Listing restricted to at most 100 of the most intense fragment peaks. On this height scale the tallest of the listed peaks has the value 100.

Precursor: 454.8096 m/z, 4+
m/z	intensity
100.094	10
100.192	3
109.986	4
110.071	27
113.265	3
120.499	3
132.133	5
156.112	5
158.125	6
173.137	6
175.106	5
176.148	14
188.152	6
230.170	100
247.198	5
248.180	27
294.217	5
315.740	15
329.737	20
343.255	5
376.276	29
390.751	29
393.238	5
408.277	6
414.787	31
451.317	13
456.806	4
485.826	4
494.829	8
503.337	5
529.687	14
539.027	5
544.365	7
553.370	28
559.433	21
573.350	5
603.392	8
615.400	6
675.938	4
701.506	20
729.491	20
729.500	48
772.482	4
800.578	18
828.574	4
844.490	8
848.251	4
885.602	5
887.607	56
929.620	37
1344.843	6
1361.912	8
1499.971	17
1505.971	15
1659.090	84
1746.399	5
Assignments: 376.276 -> y1 +K[TMT6plex] | 887.607 -> y4 +PGK[TMT6plex] | 494.829 -> y5^2 +T | 544.365 -> y6^2 +V | 615.400 -> y8^2 +AA | 294.217 -> b1^2 +[TMT6plex]-K[TMT6plex] | 329.737 -> b2^2 +A | 729.500 -> b3 +A | 828.574 -> b4 +V | 414.787 -> b4^2 | 929.620 -> b5 +T | 485.826 -> y5-H2O^2 | 456.806 -> b5-NH3^2 | 559.433 -> a1 | 701.506 -> a3 | 800.578 -> a4 | 230.170 -> intact tag
Likeliest peptide: [TMT6plex]-K[TMT6plex]AAVTPGK[TMT6plex]K[TMT6plex] (high)
PTMs: a TMT 6/10/11-plex tag on the N-terminus, a TMT 6/10/11-plex tag on K1, a TMT 6/10/11-plex tag on K8 and a TMT 6/10/11-plex tag on K9
Formula: C72[13C]16H154N16[15N]4O19
Protein: Nucleolin (NCL, P19338)
Organism: Homo sapiens

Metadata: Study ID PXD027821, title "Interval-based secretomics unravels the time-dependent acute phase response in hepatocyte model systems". Material from Homo sapiens was analysed. Experimental condition: material: secretome (cell culture supernatant). The proteins were cleaved with trypsin. What were the spectra measured on? Q Exactive.